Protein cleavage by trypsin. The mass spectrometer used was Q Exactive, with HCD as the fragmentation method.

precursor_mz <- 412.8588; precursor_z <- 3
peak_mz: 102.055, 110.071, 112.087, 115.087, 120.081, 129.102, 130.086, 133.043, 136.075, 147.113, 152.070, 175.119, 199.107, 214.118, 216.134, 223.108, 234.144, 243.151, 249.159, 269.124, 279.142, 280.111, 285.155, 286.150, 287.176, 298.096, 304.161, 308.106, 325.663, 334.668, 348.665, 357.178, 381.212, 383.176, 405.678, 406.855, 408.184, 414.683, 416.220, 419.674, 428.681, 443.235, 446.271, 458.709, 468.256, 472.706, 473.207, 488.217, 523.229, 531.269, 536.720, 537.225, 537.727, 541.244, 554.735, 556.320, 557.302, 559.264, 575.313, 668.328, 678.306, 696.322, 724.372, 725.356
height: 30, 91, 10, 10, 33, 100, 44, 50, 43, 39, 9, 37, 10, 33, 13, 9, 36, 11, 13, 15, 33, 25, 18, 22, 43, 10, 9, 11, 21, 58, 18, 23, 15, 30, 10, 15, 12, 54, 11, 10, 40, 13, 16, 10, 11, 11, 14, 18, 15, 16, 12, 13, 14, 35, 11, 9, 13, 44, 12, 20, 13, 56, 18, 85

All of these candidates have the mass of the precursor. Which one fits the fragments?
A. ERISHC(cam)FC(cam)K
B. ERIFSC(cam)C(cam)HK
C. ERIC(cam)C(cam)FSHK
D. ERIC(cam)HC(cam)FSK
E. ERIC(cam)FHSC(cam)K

ERIC(cam)HC(cam)FSK, labeled D. Count of matched b and y ions: 3 for A, 3 for B, 5 for C, 10 for D and 5 for E.

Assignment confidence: very high, 99%
Ion assignments: 102.055 a1+ | 110.071 imm. H | 112.087 imm. R-NH3 | 120.081 imm. F | 129.102 y1-H2O+ | 130.086 y1-NH3+ | 133.043 imm. C(cam) | 147.113 y1+ | 216.134 y2-H2O+ | 234.144 y2+ | 269.124 b2-NH3+ | 286.150 b2+ | 348.665 b5++ | 381.212 y3+ | 406.855 parent-H2O+++ | 428.681 b6++ | 523.229 y4-H2O+ | 531.269 a4+ | 536.720 b8-H2O++ | 537.225 b8-H2O++ M+1 | 537.727 b8-H2O++ M+2 | 541.244 y4+ | 559.264 b4+ | 668.328 a5+ | 678.306 y5+ | 696.322 b5+